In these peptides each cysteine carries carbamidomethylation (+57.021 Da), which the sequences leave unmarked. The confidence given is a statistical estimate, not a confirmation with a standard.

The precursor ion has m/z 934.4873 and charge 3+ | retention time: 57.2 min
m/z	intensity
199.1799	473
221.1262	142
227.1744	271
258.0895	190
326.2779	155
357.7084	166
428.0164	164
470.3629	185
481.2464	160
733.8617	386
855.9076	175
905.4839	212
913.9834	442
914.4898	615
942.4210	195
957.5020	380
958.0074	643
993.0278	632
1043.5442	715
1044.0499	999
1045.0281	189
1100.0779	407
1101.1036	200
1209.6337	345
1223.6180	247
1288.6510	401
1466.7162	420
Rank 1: LIESCLTASPLCAAGPVRPVPHSAAAR - highly likely
Molecular formula: C120H201N37O36S2
Monoisotopic mass: 2800.4476 Da
Bonds covered: 8 of 26
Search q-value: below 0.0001
Measured neutral mass: 2800.440 Da
Residues the ladder does not order: S4-C5, P10-R18, P19-R27
Fragment ions:
ion	m/z
y(21) 2+ iso1	1044.0499
y(21) 2+	1043.5442
y(19) 2+ iso1	958.0074
y(20) 2+	993.0278
y(18) 2+ iso1	914.4898
a(2)	199.1799
y(18) 2+	913.9834
y(22) 2+	1100.0779
y(19) 2+	957.5020
b(2)	227.1744
y(24) 2+	1223.6180
y(9)	905.4839

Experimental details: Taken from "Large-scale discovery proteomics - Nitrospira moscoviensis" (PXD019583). The sample was prepared from Nitrospira moscoviensis. Proteolytic enzyme: trypsin. Measurements were performed with Q Exactive as the instrument.